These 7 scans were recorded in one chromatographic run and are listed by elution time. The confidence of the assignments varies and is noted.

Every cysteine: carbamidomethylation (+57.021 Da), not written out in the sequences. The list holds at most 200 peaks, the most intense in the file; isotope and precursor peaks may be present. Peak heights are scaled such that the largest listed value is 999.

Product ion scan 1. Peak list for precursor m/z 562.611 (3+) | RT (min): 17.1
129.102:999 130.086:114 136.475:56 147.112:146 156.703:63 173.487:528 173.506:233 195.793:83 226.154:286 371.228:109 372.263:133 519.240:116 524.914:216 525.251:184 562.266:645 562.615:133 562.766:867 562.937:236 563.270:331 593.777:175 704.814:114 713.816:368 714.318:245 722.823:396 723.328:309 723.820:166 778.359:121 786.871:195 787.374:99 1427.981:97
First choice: IKEEMNEDHSTPKK
Certainty: 90%
Other contenders: none close
Elemental formula: C70H116N20O26S | Calculated mass: 1684.8090 Da | Explained intensity: 49% | Organism: Mus musculus | Measured neutral mass: 1684.811 Da
Ion assignments: 129.102 y1-H2O+, 722.823 y12++, 713.816 y12-H2O++, 723.328 y12++ 13C, 714.318 y12-H2O++ 13C, 524.914 y13+++, 786.871 y13++, 525.251 y13+++ 13C, 593.777 y10++, 147.112 y1+, 372.263 y3+, 778.359 y13-NH3++, 130.086 y1-NH3+, 371.228 b3+, 787.374 y13++ 13C

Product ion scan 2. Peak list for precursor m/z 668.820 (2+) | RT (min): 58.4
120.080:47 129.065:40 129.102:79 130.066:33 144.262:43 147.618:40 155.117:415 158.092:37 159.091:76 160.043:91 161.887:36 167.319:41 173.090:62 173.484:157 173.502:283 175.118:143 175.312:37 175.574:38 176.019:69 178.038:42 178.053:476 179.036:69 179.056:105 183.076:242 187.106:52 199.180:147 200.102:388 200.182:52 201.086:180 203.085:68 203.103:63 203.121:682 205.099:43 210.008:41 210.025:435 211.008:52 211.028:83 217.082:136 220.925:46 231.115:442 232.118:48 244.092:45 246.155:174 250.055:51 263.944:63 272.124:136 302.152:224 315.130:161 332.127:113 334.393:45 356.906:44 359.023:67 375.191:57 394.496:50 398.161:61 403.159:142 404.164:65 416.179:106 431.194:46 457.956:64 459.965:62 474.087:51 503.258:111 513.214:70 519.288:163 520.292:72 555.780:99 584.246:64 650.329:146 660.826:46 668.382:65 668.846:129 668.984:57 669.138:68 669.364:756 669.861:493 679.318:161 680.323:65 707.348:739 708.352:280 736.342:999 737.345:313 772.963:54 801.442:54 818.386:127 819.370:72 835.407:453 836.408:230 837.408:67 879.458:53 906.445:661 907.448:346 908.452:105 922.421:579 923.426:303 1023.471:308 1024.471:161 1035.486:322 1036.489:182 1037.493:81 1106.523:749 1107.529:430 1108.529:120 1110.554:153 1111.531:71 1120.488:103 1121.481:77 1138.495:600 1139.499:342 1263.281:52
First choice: VMAEAQGFQEAR
Certainty: 99%
Other contenders: none close
Elemental formula: C56H89N17O19S | Calculated mass: 1335.6241 Da | Explained intensity: 38% | Organism: Mus musculus | Measured neutral mass: 1335.625 Da
Ion assignments: 1106.523 y10+, 707.348 y6+, 203.121 a2+, 906.445 y8+, 835.407 y7+, 231.115 b2+, 1107.529 y10+ 13C, 907.448 y8+ 13C, 1035.486 y9+, 708.352 y6+ 13C, 836.408 y7+ 13C, 302.152 b3+, 1036.489 y9+ 13C, 246.155 y2+, 650.329 y5+, 175.118 y1+, 272.124 int. AEA, 818.386 y7-NH3+, 1108.529 y10+ 13C2, 332.127 int. MAE, 503.258 y4+, 908.452 y8+ 13C2, 1037.493 y9+ 13C2, 837.408 y7+ 13C2, 232.118 b2+ 13C, 120.080 F immonium, 431.194 b4+, 158.092 y1-NH3+

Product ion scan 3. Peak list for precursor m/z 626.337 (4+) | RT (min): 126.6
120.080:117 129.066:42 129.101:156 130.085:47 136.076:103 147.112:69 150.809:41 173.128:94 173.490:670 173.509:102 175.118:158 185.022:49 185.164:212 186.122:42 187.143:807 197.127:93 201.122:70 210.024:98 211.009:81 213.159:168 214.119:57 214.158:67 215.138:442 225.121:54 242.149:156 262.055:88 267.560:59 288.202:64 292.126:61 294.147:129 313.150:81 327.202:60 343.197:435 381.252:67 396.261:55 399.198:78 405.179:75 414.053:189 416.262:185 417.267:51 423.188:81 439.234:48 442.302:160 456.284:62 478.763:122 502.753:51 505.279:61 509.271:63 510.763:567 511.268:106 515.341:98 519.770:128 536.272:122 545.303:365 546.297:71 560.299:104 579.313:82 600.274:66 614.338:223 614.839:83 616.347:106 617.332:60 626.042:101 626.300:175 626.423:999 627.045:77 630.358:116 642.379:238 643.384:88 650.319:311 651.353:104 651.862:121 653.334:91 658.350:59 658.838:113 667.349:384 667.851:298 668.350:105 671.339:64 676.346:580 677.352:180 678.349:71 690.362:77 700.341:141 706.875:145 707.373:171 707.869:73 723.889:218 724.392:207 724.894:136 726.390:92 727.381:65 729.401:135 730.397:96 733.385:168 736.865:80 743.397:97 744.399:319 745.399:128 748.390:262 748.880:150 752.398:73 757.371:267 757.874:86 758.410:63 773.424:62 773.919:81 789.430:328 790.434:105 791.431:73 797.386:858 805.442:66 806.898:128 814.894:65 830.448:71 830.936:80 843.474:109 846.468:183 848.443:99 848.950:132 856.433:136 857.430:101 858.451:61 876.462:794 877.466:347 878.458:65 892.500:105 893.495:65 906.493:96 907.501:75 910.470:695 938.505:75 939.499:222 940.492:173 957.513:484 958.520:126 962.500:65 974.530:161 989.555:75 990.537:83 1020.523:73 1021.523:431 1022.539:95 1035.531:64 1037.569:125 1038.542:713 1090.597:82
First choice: TAKDVVEKGEVAGQTLSLMEQLR
Certainty: 99%
Other contenders: none close
Elemental formula: C106H184N30O37S | Calculated mass: 2501.3159 Da | Explained intensity: 23% | Organism: Mus musculus | Measured neutral mass: 2501.319 Da
Ion assignments: 876.462 y7+, 676.346 y5+, 343.197 int. KDV, 545.303 y4+, 877.466 y7+ 13C, 789.430 y6+, 748.390 b15-H2O++, 614.338 b12++, 416.262 y3+, 677.352 y5+ 13C, 707.373 b14++ 13C, 175.118 y1+, 748.880 b15-NH3++, 706.875 b14++, 848.950 b17-NH3++, 790.434 y6+ 13C, 848.443 b17-H2O++, 743.397 b7+, 614.839 b12++ 13C, 1090.597 y9+, 989.555 y8+, 707.869 b14++ 13C2, 791.431 y6+ 13C2, 678.349 y5+ 13C2, 288.202 y2+, 1035.531 b20-NH3++, 456.284 int. VVEK, 858.451 y7-H2O+, 417.267 y3+ 13C

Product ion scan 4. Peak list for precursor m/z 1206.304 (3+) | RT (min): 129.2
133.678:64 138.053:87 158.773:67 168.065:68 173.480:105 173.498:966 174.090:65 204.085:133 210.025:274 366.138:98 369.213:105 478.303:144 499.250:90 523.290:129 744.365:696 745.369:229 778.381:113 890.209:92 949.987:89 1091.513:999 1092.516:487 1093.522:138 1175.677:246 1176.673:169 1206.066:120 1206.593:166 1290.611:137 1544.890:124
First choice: LAADGAAKPPLAVPTVAPGLATTTAAAQPSYPSQEQR
Certainty: 60%
Other contenders: none of these (40%)
Measured neutral mass: 3615.890 Da
Ion assignments: 1091.513 y9+, 744.365 y6+, 1092.516 y9+ 13C, 1175.677 b13+, 745.369 y6+ 13C, 1176.673 b13+ 13C, 478.303 int. PPLAV, 1093.522 y9+ 13C2, 1290.611 y11+, 523.290 int. PTVAPG, 369.213 int. AVPT, 499.250 b6+

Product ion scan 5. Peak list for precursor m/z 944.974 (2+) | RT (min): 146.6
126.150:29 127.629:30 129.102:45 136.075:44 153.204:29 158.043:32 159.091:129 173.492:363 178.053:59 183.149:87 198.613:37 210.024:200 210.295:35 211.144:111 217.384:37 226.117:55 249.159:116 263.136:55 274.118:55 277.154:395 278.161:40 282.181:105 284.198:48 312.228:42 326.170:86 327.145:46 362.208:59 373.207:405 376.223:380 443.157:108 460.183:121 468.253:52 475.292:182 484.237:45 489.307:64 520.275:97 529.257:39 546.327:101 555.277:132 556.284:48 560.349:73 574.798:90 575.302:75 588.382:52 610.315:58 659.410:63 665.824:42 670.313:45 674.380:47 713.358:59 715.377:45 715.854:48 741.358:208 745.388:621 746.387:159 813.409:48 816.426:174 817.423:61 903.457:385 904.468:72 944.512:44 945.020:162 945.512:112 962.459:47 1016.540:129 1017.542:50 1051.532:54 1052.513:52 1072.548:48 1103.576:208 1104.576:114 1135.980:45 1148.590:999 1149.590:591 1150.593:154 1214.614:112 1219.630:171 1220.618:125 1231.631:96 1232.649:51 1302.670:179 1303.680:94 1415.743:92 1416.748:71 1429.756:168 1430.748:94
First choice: WSADPLAPGAFCTQIVR
Certainty: 90%
Other contenders: none close
Elemental formula: C85H129N23O24S | Calculated mass: 1887.9302 Da | Explained intensity: 32% | Organism: Mus musculus | Measured neutral mass: 1887.933 Da
Ion assignments: 1148.590 y10+, 1149.590 y10+ 13C, 741.358 b7+, 1219.630 y11+, 1429.756 y13+, 1150.593 y10+ 13C2, 159.091 W immonium, 460.183 b4+, 282.181 int. PLA, 1430.748 y13+ 13C, 574.798 y10++, 326.170 int. DPL, 575.302 y10++ 13C, 713.358 a7+, 610.315 y11++, 226.117 int. APG, 274.118 b2+, 1051.532 y9+, 327.145 b3-H2O+, 715.377 y13++, 670.313 b6+
Probable second peptide in the scan: IYVVLAQSISAPQFPEK, charge 2, m/z 945.52; its peaks: 277.154 b2+, 373.207 y3+, 376.223 b3+, 475.292 b4+, 520.275 y4+, 659.410 b6+, 745.388 y6+, 816.426 y7+, 903.457 y8+, 1016.540 y9+, 1103.576 y10+, 1231.631 y11+, 1302.670 y12+, 1415.743 y13+

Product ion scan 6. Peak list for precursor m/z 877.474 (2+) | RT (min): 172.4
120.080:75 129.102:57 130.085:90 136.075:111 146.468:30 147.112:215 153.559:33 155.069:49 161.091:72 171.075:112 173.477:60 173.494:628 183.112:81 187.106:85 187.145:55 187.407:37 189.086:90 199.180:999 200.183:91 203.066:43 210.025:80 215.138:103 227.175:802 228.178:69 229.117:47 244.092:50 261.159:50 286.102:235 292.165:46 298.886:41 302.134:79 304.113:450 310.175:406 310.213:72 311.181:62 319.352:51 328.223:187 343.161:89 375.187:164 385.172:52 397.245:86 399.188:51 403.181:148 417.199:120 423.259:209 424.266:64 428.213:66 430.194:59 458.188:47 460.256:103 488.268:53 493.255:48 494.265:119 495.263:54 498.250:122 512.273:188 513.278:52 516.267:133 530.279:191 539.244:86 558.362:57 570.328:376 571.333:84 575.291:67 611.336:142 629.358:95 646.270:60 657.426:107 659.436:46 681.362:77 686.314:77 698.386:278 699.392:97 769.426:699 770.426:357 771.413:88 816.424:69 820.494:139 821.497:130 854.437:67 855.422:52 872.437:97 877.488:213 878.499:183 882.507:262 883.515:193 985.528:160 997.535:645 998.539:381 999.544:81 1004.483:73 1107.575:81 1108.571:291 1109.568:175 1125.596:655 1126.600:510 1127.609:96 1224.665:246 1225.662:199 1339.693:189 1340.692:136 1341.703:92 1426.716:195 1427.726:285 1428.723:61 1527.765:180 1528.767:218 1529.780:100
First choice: LLTSDVQDIAQFLYK
Certainty: 99%
Other contenders: none close
Elemental formula: C81H128N18O25 | Calculated mass: 1752.9298 Da | Explained intensity: 81% | Organism: Mus musculus | Measured neutral mass: 1752.933 Da
Ion assignments: 199.180 a2+, 227.175 b2+, 769.426 y6+, 1125.596 y9+, 997.535 y8+, 1126.600 y9+ 13C, 304.113 int. TSD, 310.175 y2+, 998.539 y8+ 13C, 570.328 y4+, 770.426 y6+ 13C, 1108.571 y9-NH3+, 1427.726 b13-NH3+, 698.386 y5+, 882.507 y7+, 1224.665 y10+, 286.102 int. TSD-H2O, 1528.767 y13+ 13C, 147.112 y1+, 423.259 y3+, 1225.662 y10+ 13C, 1426.716 y12+, 883.515 y7+ 13C, 530.279 b5+, 1339.693 y11+, 512.273 b5-H2O+, 328.223 b3+, 1527.765 y13+, 1109.568 y9-NH3+ 13C, 985.528 b9+, 403.181 int. TSDV, 611.336 b6-H2O+, 1340.692 y11+ 13C, 417.199 int. LTSD, 171.075 int. TS-H2O, 136.075 Y immonium, 215.138 int. LT, 460.256 int. IAQF, 1529.780 y13+ 13C2, 872.437 b8+, 699.392 y5+ 13C, 1127.609 y9+ 13C2, 629.358 b6+, 1341.703 y11+ 13C2, 200.183 a2+ 13C, 130.085 y1-NH3+, 189.086 int. TS, 343.161 int. DVQ, 397.245 b4-H2O+, 571.333 y4+ 13C, 1107.575 y9-H2O+, 999.544 y8+ 13C2, 302.134 int. SDV, 681.362 y5-NH3+, 120.080 F immonium, 310.213 b3-H2O+, 161.091 int. TS-CO, 228.178 b2+ 13C, 854.437 b8-H2O+, 428.213 int. QDIA, 424.266 y3+ 13C, 311.181 y2+ 13C, 1428.723 b13-NH3+ 13C, 430.194 int. SDVQ, 129.102 y1-H2O+, 187.145 int. LT-CO, 513.278 b5-H2O+ 13C, 855.422 b8-NH3+, 244.092 int. QD, 261.159 int. FL, 229.117 int. DI, 458.188 int. DVQD, 292.165 y2-H2O+, 203.066 int. SD

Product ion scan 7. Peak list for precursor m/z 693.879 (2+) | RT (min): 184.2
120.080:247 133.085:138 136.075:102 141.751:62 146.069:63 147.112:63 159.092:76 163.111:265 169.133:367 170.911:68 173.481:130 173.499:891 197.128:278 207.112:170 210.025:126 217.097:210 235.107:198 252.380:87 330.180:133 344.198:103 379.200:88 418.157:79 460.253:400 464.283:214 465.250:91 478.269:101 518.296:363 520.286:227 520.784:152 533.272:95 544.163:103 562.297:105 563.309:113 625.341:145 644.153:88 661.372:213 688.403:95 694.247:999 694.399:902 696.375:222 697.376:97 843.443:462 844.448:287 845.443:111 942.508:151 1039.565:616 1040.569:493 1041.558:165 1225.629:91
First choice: FSLPVFAFVMTK
Certainty: 99%
Other contenders: none close
Elemental formula: C69H103N13O15S | Calculated mass: 1385.7417 Da | Explained intensity: 46% | Organism: Mus musculus | Measured neutral mass: 1385.743 Da
Ion assignments: 1039.565 y9+, 1040.569 y9+ 13C, 843.443 y7+, 169.133 int. PV-CO, 844.448 y7+ 13C, 197.128 int. PV, 120.080 F immonium, 520.286 y9++, 696.375 y6+, 661.372 int. PVFAFV, 217.097 b2-H2O+, 235.107 b2+, 207.112 a2+, 520.784 y9++ 13C, 942.508 y8+, 625.341 y5+, 330.180 b3-H2O+, 344.198 int. PVF, 478.269 y4+, 697.376 y6+ 13C, 465.250 int. VFAF, 379.200 y3+, 147.112 y1+

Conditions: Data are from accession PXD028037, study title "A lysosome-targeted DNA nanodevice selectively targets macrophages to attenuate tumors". Sample: Mus musculus. The study asks why tumor-associated macrophages cross-present antigens poorly, linking this to hyperactive lysosomal cysteine protease activity, and tests a lysosome-targeted DNA nanodevice (E64-DNA) that inhibits these proteases in mouse tumor models. Proteomics compared whole-cell lysates of M1 and M2 bone marrow-derived macrophages and sorted M1-like and M2-like tumor-associated macrophages. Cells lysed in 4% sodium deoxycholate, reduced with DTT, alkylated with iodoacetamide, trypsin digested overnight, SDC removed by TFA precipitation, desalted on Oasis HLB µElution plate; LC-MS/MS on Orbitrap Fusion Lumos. Proteins were digested with trypsin. The instrument was Orbitrap Fusion Lumos, and the fragmentation method was HCD.